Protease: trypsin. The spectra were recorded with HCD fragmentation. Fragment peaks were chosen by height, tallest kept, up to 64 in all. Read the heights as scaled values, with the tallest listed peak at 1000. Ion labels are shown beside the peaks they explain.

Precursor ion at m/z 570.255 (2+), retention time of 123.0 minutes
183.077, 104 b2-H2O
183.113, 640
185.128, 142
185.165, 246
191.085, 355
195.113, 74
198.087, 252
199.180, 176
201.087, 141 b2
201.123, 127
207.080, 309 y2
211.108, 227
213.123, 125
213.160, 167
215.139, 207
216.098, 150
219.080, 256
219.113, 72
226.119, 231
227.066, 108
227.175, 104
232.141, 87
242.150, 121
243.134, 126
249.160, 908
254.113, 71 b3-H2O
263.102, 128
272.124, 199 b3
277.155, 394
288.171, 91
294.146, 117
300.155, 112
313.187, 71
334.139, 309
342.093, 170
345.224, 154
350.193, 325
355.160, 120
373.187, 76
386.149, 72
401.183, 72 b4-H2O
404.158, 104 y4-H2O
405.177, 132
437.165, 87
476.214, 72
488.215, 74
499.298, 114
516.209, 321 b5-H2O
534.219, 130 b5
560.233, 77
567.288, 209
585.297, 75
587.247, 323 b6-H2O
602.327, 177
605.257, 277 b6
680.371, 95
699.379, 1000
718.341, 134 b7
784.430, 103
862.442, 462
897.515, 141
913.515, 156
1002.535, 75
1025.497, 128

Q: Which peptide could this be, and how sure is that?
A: EAAFDALQSMG, secure, 99%

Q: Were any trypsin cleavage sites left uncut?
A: Missed cleavages: none.

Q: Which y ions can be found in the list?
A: y2.